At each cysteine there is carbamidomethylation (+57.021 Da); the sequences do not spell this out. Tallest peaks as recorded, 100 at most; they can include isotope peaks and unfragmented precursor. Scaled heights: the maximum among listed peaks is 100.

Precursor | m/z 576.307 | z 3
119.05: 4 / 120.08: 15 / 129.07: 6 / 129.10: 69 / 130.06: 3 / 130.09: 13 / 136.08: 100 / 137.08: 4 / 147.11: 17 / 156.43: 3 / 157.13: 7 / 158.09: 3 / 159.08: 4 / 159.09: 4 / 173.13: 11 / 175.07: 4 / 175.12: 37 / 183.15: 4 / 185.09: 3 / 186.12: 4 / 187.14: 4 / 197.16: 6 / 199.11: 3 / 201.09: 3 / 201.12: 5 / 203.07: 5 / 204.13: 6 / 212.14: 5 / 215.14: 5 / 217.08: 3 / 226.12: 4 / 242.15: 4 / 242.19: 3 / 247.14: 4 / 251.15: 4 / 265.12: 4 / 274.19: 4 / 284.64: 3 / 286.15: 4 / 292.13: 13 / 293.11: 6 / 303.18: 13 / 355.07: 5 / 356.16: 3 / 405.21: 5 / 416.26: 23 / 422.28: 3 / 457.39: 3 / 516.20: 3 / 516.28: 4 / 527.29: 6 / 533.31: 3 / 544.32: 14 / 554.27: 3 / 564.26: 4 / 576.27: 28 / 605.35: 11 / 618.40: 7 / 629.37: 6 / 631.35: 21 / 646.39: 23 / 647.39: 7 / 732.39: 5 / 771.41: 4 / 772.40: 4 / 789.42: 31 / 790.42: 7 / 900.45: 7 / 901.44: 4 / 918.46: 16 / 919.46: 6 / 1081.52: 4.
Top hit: KIYQIYEGTSQIQR, 0.99
Molecular formula: C77H123N21O24
Monoisotopic mass: 1725.9050 Da
Organism: Homo sapiens
Observed mass: 1725.899 Da
Annotation:
136.08 → Imm-Y
137.08 → Imm-Y 13C
158.09 → y1-NH3
159.08 → internal-GT
175.12 → y1
242.15 → internal-QI
242.19 → b2
265.12 → internal-YE-CO
286.15 → y2-NH3
292.13 → internal-YQ
293.11 → internal-YE
303.18 → y2
405.21 → internal-IYQ
416.26 → y3
516.28 → b4-NH3
527.29 → y4-NH3
533.31 → b4
544.32 → y4
618.40 → a5
629.37 → b5-NH3
631.35 → y5
646.39 → b5
647.39 → b5 13C
732.39 → y6
771.41 → y7-H2O
772.40 → y7-NH3
789.42 → y7
790.42 → y7 13C
900.45 → y8-H2O
918.46 → y8
919.46 → y8 13C
1081.52 → y9

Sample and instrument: Sample: Homo sapiens. Conditions of this sample: clinical group: rheumatoid arthritis; material: CD14+ monocytes; treatment: tocilizumab; time: 4 months; method: LC-MS/MS Q Exactive. Which fragmentation method? HCD.